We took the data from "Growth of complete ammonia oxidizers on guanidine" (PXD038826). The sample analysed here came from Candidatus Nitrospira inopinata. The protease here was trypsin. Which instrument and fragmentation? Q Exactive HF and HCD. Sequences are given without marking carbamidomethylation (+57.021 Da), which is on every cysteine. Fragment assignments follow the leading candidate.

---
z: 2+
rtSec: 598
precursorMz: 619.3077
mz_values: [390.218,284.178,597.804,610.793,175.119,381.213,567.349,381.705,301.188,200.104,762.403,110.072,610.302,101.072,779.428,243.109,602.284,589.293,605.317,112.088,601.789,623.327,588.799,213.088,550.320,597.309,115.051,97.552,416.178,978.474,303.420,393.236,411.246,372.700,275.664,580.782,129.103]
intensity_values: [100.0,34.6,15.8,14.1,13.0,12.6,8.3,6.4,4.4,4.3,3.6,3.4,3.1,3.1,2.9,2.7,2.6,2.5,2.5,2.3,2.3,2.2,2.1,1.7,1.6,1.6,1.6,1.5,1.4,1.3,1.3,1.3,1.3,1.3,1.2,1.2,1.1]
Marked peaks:
ion	m/z
y1	175.119
y4	567.349
y6	779.428
y6++	390.218
b1	115.051
b2	243.109
y4-NH3	550.320
y6-NH3	762.403
y6-H2O++	381.213
y6-NH3++	381.705
y8-NH3	978.474
p-H2O++	610.302
p-NH3++	610.793
int(DP)	213.088
int(HVR)	393.236
int(PDHVR)	605.317
immonium Q	101.072
immonium H	110.072
immonium R-NH3	112.088
Best candidate: (+43.01)-AQTDPDHVRR
Certainty: very likely
Modifications: carbamylation on the N-terminus; Formula: C49H80N20O18; Calculated mass: 1236.5959 Da; Mass error: +4.0 ppm; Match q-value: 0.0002; Measured neutral mass: 1236.601 Da; Order not fixed by the main ion series: T3-D4, P5-D6, H7-R9